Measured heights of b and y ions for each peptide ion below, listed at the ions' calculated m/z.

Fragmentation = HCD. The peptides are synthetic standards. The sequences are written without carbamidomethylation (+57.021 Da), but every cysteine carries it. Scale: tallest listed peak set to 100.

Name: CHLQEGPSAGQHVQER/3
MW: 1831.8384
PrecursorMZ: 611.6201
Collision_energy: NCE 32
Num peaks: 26
175.119 19 y1
298.097 100 b2
304.162 7 y2
334.677 18 y5++
363.155 5 b6++
411.181 34 b3
427.217 6 y7++
432.220 30 y3
462.736 10 y8++
531.289 39 y4
539.240 14 b4
554.778 16 y10++
583.289 28 y11++
647.810 12 y12++
668.347 31 y5
711.840 12 y13++
725.304 19 b6
768.382 35 y14++
796.406 8 y6
853.427 27 y7
909.388 5 b8
924.465 13 y8
1011.497 12 y9
1037.447 7 b10
1108.549 9 y10
1294.613 7 y12

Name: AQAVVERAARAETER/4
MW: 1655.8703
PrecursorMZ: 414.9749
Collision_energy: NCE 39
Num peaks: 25
175.119 100 y1
200.103 39 b2
271.140 5 b3
303.148 1 y5++
304.162 7 y2
353.860 29 y9+++
381.199 5 y6++
396.874 12 y10+++
405.209 27 y3
416.717 6 y7++
429.897 37 y11+++
452.236 26 y8++
462.920 35 y12+++
469.277 1 b5
486.599 94 y13+++
529.285 9 y14+++
530.286 2 y9++
534.252 10 y4
594.808 2 y10++
605.289 22 y5
644.342 4 y11++
677.365 1 b13++
693.876 1 y12++
825.458 2 b8
832.427 1 y7

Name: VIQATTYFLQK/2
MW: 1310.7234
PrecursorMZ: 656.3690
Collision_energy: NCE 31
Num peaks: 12
147.113 30 y1
213.160 43 b2
275.171 19 y2
341.218 33 b3
388.255 25 y3
412.255 11 b4
535.324 43 y4
698.387 38 y5
799.435 40 y6
900.483 73 y7
971.520 100 y8
1099.578 77 y9

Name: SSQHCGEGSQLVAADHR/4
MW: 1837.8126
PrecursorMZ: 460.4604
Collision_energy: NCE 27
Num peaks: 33
156.593 2 y2++
175.071 10 b2
175.119 5 y1
249.625 4 y4++
285.143 16 y5++
312.178 46 y2
334.677 10 y6++
391.219 6 y7++
393.645 3 b7++
422.156 6 b8++
427.205 10 y3
440.189 2 b4
455.249 5 y8++
465.672 8 b9++
498.242 27 y4
498.765 1 y9++
512.904 3 y14+++
527.275 12 y10++
529.701 27 b10++
555.590 2 y15+++
569.279 100 y5
584.601 8 y16+++
586.243 12 b11++
635.778 1 b12++
657.241 1 b6
668.347 33 y6
700.323 5 y13++
781.432 8 y7
786.284 6 b7
843.305 5 b8
930.337 3 b9
1058.396 10 b10
1171.480 1 b11